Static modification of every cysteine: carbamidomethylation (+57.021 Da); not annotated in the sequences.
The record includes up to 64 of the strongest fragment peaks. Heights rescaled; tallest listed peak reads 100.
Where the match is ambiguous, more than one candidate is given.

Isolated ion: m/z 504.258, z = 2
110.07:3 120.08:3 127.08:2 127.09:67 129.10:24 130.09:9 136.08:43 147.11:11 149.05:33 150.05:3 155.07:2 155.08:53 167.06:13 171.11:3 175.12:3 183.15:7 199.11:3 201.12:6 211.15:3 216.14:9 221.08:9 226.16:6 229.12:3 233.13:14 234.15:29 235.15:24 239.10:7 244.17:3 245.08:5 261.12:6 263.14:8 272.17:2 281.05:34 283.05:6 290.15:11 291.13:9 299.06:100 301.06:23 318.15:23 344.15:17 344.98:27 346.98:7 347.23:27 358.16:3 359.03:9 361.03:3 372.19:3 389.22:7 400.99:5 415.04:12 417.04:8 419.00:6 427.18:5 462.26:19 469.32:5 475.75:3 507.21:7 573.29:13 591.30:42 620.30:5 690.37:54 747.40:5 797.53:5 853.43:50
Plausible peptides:
1. GPYVQ(+0.98)DLSK (near certain, 99%)
Formula: C45H70N10O16
Calculated monoisotopic mass: 1006.4971 Da
Matched intensity: 60%
Stretches of unproven order: none
Fragment annotation: a2 = 127.09 | y1-H2O = 129.10 | y1-NH3 = 130.09 | imm. Y = 136.08 | y1 = 147.11 | b2 = 155.08 | internal-LS = 201.12 | y2-H2O = 216.14 | internal-VQ(+0.98) = 229.12 | internal-PY-CO = 233.13 | y2 = 234.15 | internal-YV-CO = 235.15 | internal-Q(+0.98)D = 245.08 | internal-PY = 261.12 | internal-YV = 263.14 | a3 = 290.15 | b3 = 318.15 | internal-VQ(+0.98)D = 344.15 | y3 = 347.23 | internal-Q(+0.98)DL = 358.16 | y4 = 462.26 | y8²⁺ = 475.75 | internal-YVQ(+0.98)D = 507.21 | y5-H2O = 573.29 | y5 = 591.30 | y6 = 690.37 | y7 = 853.43

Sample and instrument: Organism: Homo sapiens. Fragmentation used: HCD.